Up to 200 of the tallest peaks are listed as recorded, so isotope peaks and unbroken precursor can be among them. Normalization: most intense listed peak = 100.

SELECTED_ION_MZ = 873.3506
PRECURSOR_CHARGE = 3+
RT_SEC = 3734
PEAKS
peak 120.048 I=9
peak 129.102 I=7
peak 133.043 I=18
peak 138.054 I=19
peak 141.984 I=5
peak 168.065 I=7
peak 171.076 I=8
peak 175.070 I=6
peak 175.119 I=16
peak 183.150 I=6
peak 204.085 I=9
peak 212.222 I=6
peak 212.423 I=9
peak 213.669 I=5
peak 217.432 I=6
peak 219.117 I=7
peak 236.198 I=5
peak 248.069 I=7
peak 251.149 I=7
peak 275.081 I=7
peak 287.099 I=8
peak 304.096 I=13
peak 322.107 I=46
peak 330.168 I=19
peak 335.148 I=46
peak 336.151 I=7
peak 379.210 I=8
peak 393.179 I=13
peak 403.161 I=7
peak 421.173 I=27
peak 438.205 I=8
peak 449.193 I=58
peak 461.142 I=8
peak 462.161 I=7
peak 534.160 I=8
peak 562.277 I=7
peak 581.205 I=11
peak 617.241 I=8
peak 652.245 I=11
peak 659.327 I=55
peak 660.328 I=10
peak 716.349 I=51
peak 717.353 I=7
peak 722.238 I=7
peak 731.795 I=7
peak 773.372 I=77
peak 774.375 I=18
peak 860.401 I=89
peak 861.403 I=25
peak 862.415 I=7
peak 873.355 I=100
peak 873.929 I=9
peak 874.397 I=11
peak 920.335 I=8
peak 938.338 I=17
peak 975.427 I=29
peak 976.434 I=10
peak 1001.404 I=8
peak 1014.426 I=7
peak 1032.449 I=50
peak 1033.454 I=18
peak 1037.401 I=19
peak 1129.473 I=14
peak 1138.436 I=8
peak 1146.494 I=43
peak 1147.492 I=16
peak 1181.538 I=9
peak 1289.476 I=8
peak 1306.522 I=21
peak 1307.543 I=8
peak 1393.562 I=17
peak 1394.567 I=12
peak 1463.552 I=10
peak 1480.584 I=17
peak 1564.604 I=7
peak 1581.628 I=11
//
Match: SSM[+15.9949]VC[+57.0215]AGGDGVTSSC[+57.0215]NGDSGGPLNC[+57.0215]R
Probability: 99%
Modifications: oxidation on M3, carbamidomethylation on C5, carbamidomethylation on C15 and carbamidomethylation on C25 | Calculated mass: 2617.0261 Da | Matched intensity: 75% | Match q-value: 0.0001 | Protein: Chymotrypsin-like elastase family member 2A (Cela2a, P05208) | Residues: 200-225 | Organism: Mus musculus | Precursor neutral mass: 2617.030 Da | Residues the ladder does not order: G7-G10
Annotated peaks: 860.401 is y8 | 773.372 is y7 | 449.193 is y3 | 659.327 is y5 | 716.349 is y6 | 1032.449 is y10 | 335.148 is y2 | 322.107 is b3 | 1146.494 is y11 | 975.427 is y9 | 421.173 is b4 | 861.403 is y8 13C | 1306.522 is y12 | 330.168 is y5++ | 1037.401 is b11 | 774.375 is y7 13C | 1033.454 is y10 13C | 133.043 is imm. C(cam) | 1393.562 is y13 | 938.338 is b10 | 1480.584 is y14 | 175.119 is y1 | 1147.492 is y11 13C | 1129.473 is y11-NH3 | 393.179 is a4 | 304.096 is b3-H2O | 1394.567 is y13 13C | 1581.628 is y15 | 581.205 is b5 | 652.245 is b6 | 976.434 is y9 13C | 660.328 is y5 13C | 1463.552 is y14-NH3 | 1138.436 is b12 | 287.099 is internal NGD | 1564.604 is y15-NH3 | 717.353 is y6 13C | 562.277 is y4 | 1014.426 is y10-H2O | 336.151 is y2 13C | 275.081 is internal C[+57.0215]N | 248.069 is internal SC[+57.0215] | 731.795 is y14-H2O++ | 403.161 is b4-H2O | 175.070 is b2

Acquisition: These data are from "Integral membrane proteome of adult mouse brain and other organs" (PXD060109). The sample is from Mus musculus. Digest: trypsin.